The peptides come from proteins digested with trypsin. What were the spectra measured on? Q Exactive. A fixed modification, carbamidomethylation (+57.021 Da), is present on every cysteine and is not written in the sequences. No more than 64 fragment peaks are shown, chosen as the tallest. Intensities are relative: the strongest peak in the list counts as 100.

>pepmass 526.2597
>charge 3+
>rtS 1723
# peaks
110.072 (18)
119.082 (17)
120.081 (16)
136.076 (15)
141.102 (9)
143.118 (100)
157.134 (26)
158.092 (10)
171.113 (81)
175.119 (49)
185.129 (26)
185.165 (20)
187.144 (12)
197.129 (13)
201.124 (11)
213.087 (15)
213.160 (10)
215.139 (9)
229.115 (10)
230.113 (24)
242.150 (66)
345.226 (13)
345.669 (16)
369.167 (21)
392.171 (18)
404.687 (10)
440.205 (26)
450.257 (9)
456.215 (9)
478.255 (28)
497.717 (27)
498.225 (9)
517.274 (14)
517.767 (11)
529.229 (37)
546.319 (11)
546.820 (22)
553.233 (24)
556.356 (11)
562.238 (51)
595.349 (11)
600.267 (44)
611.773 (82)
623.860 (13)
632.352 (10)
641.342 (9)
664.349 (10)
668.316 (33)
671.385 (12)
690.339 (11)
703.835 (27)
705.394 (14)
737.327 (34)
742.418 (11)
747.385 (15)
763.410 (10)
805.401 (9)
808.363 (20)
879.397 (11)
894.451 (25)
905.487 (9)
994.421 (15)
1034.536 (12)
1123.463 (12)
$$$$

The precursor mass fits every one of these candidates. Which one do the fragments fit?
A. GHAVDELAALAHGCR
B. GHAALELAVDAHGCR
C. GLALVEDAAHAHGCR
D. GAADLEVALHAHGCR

GLALVEDAAHAHGCR, choice C.

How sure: secure, 99%
Annotated peaks: 175.119 y1+; 392.171 y3+; 529.229 y4+; 600.267 y5+; 737.327 y6+; 369.167 y6++; 808.363 y7+; 404.687 y7++; 879.397 y8+; 440.205 y8++; 994.421 y9+; 497.717 y9++; 1123.463 y10+; 562.238 y10++; 611.773 y11++; 668.316 y12++; 703.835 y13++; 171.113 b2+; 242.150 b3+; 158.092 y1-NH3+; 553.233 y10-H2O++; 143.118 a2+; 157.134 int. LA-CO; 185.129 int. LA; 185.165 int. LV-CO; 213.160 int. LV; 110.072 Imm-H